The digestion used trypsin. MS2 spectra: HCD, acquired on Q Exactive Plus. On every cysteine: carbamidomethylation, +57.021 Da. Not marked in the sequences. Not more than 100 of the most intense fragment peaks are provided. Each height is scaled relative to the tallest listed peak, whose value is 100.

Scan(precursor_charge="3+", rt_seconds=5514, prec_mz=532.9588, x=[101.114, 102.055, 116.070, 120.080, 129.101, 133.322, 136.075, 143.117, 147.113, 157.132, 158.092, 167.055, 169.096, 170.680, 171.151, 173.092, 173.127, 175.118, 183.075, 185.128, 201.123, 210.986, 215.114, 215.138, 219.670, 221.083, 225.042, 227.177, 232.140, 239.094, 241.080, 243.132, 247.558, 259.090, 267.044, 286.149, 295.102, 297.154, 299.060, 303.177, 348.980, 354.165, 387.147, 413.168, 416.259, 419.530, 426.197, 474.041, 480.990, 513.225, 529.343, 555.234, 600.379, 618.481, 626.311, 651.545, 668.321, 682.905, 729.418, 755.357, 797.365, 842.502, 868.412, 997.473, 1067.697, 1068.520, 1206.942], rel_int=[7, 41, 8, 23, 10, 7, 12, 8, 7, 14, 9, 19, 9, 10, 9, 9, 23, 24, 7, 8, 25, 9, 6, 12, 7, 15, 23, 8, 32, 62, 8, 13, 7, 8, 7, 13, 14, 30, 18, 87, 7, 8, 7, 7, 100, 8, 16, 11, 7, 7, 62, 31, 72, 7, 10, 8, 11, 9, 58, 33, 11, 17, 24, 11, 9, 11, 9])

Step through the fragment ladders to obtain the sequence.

The neutral mass of the precursor (m/z 532.9588, 3+) is 1595.855 Da.

y fragments, read from the C-terminus, starting with one water and one proton (19.018):
y1 175.118: +156.100 = R
y2 232.140: +57.022 = G
y3 303.177: +71.037 = A
y4 416.259: +113.082 = L/I
y5 529.343: +113.084 = L/I
y6 600.379: +71.036 = A
y7 729.418: +129.039 = E
y8 842.502: +113.084 = L/I
Mass difference, last y ion to MH+: 754.36 = residues left unassigned

b fragments, read from the N-terminus, starting with one proton (1.007):
b2 201.123: +200.116 = maybe L/I + S, or T + V; order not shown
b? 626.311: +425.188 = residues left unassigned
b? 755.357: +129.046 = E
b? 997.473: +242.116 = maybe E + L/I, or N + Q; order not shown
b? 1068.520: +71.047 = A

Putting the steps together: (200.116 Da)(425.188 Da)ELEALLAGR. This is not a full sequence. Mass does not tell L from I, so L stands for either.

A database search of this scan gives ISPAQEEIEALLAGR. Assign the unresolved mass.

Gap 200.116 -> IS (200.116)
Gap 425.188 -> PAQE (425.191)
Whole peptide: calculated 1595.852 Da, measured 1595.855.

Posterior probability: 99%
Interpreted peaks: [(102.055, "Imm-E"), (157.132, "AL-CO internal"), (158.092, "y1-NH3"), (169.096, "PA internal"), (173.127, "a2"), (175.118, "y1"), (185.128, "AL internal"), (201.123, "b2"), (215.114, "y2-NH3"), (215.138, "EI-CO internal"), (232.140, "y2"), (241.080, "EE-H2O internal"), (243.132, "EI internal"), (259.090, "EE internal"), (286.149, "y3-NH3"), (297.154, "PAQ internal"), (303.177, "y3"), (387.147, "QEE internal"), (416.259, "y4"), (426.197, "PAQE internal"), (529.343, "y5"), (555.234, "PAQEE internal"), (600.379, "y6"), (626.311, "b6"), (668.321, "PAQEEI internal"), (729.418, "y7"), (755.357, "b7"), (842.502, "y8"), (997.473, "b9"), (1068.520, "b10")]